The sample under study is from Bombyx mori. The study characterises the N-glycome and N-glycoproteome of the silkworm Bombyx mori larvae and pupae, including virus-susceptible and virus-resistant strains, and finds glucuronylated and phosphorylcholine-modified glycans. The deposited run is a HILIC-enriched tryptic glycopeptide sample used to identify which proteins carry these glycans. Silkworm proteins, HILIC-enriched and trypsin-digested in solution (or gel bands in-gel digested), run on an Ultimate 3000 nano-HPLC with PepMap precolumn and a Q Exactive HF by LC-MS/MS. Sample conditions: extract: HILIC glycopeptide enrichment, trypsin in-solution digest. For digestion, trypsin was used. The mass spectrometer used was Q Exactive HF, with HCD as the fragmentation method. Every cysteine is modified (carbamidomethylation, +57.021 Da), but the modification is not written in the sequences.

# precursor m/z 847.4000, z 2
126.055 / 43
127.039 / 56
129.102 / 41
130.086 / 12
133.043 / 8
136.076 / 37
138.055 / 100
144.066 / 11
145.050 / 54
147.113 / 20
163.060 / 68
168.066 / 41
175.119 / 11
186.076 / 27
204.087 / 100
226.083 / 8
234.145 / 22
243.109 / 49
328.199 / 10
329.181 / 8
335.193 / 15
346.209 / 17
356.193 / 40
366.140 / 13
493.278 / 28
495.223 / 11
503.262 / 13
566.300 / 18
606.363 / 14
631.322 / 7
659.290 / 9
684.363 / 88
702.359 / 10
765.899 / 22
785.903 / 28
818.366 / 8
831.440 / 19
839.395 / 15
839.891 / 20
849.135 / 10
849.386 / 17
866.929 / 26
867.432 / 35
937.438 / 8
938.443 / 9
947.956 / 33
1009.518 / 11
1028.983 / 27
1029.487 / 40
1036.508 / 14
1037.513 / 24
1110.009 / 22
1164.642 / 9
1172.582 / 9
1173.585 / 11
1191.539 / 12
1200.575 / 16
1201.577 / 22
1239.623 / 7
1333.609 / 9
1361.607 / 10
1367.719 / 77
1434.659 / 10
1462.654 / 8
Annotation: 147.113 is y1 +K, 234.145 is y2 +S, 335.193 is y3 +T, 495.223 is y4 +C, 937.438 is b9, 1036.508 is b10 +V, 129.102 is y1-H2O, 130.086 is y1-NH3, 1333.609 is y12-H2O, 1462.654 is y13-H2O, 133.043 is C(cam) immonium, 136.076 is Y immonium, 938.443 is b9 13C
Best candidate: RGEAFTSSTVYCTSK - 0.90
Chemical formula: C71H112N20O26S | Monoisotopic mass: 1692.7777 Da | Error: +4.6 ppm | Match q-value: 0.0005